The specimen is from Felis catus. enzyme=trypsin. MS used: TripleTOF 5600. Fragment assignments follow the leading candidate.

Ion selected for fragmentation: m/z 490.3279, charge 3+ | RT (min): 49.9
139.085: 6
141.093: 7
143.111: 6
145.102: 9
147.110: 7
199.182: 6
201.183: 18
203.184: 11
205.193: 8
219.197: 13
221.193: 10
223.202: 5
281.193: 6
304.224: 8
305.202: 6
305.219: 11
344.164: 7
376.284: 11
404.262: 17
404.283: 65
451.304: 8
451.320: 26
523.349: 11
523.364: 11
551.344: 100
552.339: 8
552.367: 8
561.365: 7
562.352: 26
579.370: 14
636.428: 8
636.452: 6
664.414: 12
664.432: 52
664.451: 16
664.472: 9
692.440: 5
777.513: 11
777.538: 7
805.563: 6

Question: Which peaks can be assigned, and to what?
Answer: y1 +K[+304.2054] (451.320) | y2 +Q (579.370) | b1 +[+304.2054]-V (404.283) | b2 +F (551.344) | b3 +L (664.432) | b4 +L (777.513) | y2-18 (561.365) | y2-17 (562.352) | y5-17(2+) (451.304) | a1 (376.284) | a2 (523.349) | a3 (636.428)

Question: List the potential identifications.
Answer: [+304.2054]-VFLLLQK[+304.2054] (confidence 0.99)

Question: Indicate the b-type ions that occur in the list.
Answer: b1, b2, b3 and b4.

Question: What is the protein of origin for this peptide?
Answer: Cyclin dependent kinase 19 (CDK19, A0ABI7VVW4), residues 360 to 366.

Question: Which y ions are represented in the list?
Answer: y1 and y2.